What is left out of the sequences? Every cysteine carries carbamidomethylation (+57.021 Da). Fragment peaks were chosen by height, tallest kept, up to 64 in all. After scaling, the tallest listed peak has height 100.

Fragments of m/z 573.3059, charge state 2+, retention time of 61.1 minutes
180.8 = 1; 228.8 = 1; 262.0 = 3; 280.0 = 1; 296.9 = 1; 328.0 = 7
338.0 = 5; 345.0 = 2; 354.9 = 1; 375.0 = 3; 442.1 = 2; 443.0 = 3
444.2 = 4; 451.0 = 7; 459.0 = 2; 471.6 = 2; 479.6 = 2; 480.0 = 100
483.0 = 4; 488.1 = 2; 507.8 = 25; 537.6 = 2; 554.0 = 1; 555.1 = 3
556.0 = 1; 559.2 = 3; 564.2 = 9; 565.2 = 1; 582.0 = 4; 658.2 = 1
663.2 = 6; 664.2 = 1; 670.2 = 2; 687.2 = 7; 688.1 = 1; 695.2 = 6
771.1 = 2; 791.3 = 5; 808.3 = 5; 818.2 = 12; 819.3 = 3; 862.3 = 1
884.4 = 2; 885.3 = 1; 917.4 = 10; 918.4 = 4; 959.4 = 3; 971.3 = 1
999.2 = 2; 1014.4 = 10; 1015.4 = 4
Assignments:
  262.0 y2 +DK
  375.0 y3 +I
  488.1 y4 +I
  559.2 y5 +A
  687.2 y6 +Q
  818.2 y7 +M
  917.4 y8 +V
  1014.4 y9 +P
  507.8 y9 2+
  328.0 b3 +MPV
  459.0 b4 +M
  658.2 b6 +QA
  771.1 b7 +I
  564.2 precursor-H2O 2+
  688.1 y6 isotope
  819.3 y7 isotope
  918.4 y8 isotope
  1015.4 y9 isotope
Possible identities: {"MPVMQAIIDK": "very high, 99%"}
Molecular formula: C50H88N12O14S2
Calculated monoisotopic mass: 1144.5984 Da
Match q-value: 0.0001
Order not fixed by the main ion series: D9-K10

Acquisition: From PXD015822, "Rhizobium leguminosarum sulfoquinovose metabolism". Taxon: Rhizobium cf. leguminosarum. The study examines how Rhizobium leguminosarum metabolises sulfoquinovose by comparing whole-cell proteomes of cultures grown with and without sulfoquinovose. Five biological replicates per growth condition were analysed by label-free quantification. Whole-cell lysates in SDS buffer, acetone precipitation, urea/thiourea resuspension, TCEP reduction, chloroacetamide alkylation, overnight trypsin digestion, C18 StageTip cleanup; label-free DDA on LTQ Orbitrap Elite. The sample: material: whole cell lysate; treatment: sulfoquinovose. Digestion of the proteins employed trypsin. MS instrument: LTQ Orbitrap Elite | fragmentation: CID. The fragment scans are low resolution (about ±0.5 m/z).